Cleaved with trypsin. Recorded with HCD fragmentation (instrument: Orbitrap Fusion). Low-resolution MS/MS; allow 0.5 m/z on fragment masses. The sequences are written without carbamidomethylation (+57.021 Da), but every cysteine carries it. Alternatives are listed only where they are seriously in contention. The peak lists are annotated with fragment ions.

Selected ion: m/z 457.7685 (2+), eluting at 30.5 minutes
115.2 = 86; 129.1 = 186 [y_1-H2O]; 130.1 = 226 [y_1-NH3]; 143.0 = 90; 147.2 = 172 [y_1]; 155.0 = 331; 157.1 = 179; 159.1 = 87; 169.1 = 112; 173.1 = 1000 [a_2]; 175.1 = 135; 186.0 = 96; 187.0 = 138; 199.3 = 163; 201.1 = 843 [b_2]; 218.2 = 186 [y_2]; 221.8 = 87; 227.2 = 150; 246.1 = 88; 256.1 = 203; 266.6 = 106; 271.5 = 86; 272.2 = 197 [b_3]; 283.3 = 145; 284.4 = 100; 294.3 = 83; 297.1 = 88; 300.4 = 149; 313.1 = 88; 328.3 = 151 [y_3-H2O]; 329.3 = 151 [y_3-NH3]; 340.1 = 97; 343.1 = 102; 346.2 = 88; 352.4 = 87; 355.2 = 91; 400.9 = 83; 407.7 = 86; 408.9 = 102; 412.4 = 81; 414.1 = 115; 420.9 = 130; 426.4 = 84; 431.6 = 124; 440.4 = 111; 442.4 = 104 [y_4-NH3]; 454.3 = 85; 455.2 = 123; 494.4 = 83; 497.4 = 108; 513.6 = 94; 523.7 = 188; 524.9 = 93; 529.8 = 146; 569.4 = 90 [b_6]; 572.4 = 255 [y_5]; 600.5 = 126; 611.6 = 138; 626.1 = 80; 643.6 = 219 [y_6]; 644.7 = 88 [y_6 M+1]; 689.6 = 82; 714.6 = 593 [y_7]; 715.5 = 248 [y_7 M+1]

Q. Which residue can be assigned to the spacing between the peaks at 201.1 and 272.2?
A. Observed difference: 71.1. Matching residue: alanine (A). Residue mass: 71.0.

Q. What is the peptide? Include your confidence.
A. AEAAILQAK
Est. probability: 0.99